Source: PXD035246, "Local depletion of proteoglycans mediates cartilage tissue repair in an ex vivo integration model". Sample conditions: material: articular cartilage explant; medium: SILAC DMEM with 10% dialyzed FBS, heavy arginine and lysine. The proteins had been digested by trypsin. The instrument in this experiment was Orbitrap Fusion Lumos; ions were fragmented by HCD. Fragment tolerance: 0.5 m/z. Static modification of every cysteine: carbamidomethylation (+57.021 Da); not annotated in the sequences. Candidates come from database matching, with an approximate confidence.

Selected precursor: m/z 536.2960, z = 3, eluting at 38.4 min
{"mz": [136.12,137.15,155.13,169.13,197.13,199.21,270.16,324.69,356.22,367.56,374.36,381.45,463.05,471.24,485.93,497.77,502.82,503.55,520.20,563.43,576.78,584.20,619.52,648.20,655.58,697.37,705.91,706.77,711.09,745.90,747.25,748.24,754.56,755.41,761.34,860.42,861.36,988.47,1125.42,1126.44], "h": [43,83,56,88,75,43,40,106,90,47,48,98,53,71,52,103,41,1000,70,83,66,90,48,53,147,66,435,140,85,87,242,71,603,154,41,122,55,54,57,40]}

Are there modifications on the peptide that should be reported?
Yes. To report: a heavy SILAC label on K14.

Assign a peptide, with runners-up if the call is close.
1. VPTAIHQLYLDSNK[Label:13C(6)15N(2)]: near certain, 99%

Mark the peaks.
imm. Y 136.12
y1-H2O 137.15
y1 155.13
a2 169.13
b2 197.13
a3 270.16
y3 356.22
y4 471.24
y13³⁺ or b9-H2O²⁺ 503.55
y9²⁺ 563.43
y5 584.20
y11²⁺ 655.58
y12²⁺ 705.91
y13-NH3²⁺ or y13-H2O²⁺ 745.90
y6 or b7 747.25
y13²⁺ 754.56
y7 or b8 860.42
y8 988.47
y9 1125.42
y9+i 1126.44

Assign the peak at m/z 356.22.
It is y3 at m/z 356.22: the last 3 residues (SNK), charge 1+.

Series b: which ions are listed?
b2.

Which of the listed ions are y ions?
y1, y3, y4, y5, y8, y9, y11, y12 and y13.